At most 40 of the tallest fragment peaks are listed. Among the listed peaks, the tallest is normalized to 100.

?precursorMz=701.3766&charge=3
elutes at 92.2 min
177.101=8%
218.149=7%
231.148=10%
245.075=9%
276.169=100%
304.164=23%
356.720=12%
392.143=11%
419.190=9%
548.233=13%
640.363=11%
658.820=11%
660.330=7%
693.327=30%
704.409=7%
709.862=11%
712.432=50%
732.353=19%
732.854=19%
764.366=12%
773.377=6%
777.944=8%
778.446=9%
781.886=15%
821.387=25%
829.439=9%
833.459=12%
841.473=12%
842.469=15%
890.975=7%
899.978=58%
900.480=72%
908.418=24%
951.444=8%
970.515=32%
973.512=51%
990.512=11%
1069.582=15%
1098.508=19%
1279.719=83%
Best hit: [Carbamidomethyl]-VFDEFKPLVEEPQNLIK
Confidence: favoured
Observed mass: 2101.108 Da
Explained peaks: 712.432 -> y6, 356.720 -> y6(2+), 841.473 -> y7, 970.515 -> y8, 1069.582 -> y9, 1279.719 -> y11, 640.363 -> y11(2+), 704.409 -> y12(2+), 777.944 -> y13(2+), 842.469 -> y14(2+), 899.978 -> y15(2+), 973.512 -> y16(2+), 304.164 -> b2, 419.190 -> b3, 548.233 -> b4, 833.459 -> y14-H2O(2+), 890.975 -> y15-H2O(2+), 276.169 -> a2, 245.075 -> internal DE, 392.143 -> internal FDE, 778.446 -> y13(2+) M+1, 900.480 -> y15(2+) M+1

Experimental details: Sample source (organism): Homo sapiens. The digesting enzyme was trypsin. Instrument: Orbitrap Fusion Lumos; fragmentation: HCD.